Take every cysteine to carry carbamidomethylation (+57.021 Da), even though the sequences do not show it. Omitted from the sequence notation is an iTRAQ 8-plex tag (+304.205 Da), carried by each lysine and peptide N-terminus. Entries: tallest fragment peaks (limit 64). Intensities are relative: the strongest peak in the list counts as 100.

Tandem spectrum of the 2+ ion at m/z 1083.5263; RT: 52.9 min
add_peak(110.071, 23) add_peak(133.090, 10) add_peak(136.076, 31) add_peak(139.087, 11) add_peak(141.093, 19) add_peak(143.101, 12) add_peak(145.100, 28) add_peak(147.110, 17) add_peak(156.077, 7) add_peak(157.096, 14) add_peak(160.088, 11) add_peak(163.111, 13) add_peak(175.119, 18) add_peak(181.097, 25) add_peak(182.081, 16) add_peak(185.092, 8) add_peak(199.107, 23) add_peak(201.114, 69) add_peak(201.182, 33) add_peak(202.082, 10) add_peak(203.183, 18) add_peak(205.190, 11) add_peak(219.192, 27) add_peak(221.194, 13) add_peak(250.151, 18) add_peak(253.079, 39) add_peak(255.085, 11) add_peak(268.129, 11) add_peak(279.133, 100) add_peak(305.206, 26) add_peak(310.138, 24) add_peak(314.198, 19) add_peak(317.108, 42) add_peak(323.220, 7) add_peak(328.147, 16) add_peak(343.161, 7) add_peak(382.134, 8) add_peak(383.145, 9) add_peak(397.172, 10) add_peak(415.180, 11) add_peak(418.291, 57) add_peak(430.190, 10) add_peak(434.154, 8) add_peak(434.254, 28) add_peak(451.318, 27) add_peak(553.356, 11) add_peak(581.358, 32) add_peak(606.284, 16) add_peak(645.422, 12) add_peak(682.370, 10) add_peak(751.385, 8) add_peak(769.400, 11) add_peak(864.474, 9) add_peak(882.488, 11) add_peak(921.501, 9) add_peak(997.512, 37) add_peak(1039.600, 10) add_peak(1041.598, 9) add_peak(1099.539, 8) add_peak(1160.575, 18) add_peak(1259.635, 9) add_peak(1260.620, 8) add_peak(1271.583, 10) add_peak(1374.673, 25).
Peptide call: EFTSIDYVDVSPTEPY 99%
Calculated mass: 2165.0359 Da
Mass error: +1.0 ppm
Share of listed intensity explained: 30%
Bonds covered: 10 of 15
Protein match: U3 small nucleolar RNA-associated protein 15 homolog (C7M84_001720, A0A423TSX5)
Residues: 37-52
Neutral mass: 2165.038 Da
Cleavage: one end was not made by the enzyme
Residues whose order the peaks leave open: F2-T3, V10-E14
Annotated peaks:
mz,ion
136.076,imm. Y
182.081,y1
279.133,y2
310.138,int(PTE-H2O)
328.147,int(PTE)
415.180,int(SPTE)
434.254,b1
682.370,b3
751.385,b4-H2O
769.400,b4
864.474,b5-H2O
882.488,b5
997.512,b6
1160.575,b7
1259.635,b8
1374.673,b9

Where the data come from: The material is from Penaeus vannamei. Experimental condition: material: hepatopancreas; treatment: white spot syndrome virus infection; time: 12 h post infection. The proteins had been digested by trypsin. Acquired on Q Exactive HF.